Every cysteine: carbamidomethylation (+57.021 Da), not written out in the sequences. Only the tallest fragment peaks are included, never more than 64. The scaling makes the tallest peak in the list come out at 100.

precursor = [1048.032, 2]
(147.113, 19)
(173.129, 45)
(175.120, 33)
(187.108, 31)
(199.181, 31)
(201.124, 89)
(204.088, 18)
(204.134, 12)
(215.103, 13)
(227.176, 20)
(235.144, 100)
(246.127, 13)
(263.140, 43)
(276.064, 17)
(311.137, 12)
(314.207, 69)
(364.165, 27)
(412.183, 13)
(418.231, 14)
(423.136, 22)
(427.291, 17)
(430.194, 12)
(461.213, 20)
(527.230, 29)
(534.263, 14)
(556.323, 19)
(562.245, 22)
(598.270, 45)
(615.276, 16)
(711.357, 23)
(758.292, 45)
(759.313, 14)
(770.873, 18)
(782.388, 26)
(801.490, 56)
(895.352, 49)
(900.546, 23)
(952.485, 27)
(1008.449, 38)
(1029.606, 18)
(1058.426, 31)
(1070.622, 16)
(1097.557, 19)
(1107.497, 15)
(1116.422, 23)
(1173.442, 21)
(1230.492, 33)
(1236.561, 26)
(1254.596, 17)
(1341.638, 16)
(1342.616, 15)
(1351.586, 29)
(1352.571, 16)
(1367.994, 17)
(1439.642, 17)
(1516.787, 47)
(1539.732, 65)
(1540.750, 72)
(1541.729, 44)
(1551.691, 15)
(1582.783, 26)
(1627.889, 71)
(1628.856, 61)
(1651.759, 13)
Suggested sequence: TVLIEPTSGNMGIALAYCGK 0.99
Modifications: only the fixed ones; Formula: C91H151N23O29S2; Observed mass: 2094.049 Da; Order not fixed by the main ion series: T1-V2, P6-T7, G9-M11, G12-I13
Fragment ions:
| m/z | ion |
|---|---|
| 147.113 | y1 |
| 173.129 | a2 |
| 187.108 | y2-NH3 |
| 201.124 | b2 |
| 204.134 | y2 |
| 314.207 | b3 |
| 364.165 | y3 |
| 427.291 | b4 |
| 527.230 | y4 |
| 598.270 | y5 |
| 711.357 | y6 |
| 782.388 | y7 |
| 952.485 | y9 |
| 1254.596 | y12 |
| 1341.638 | y13 |
| 1539.732 | y15 |
| 1651.759 | y16-NH3 |

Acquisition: Digestion of the proteins employed trypsin. Dissociation method: HCD.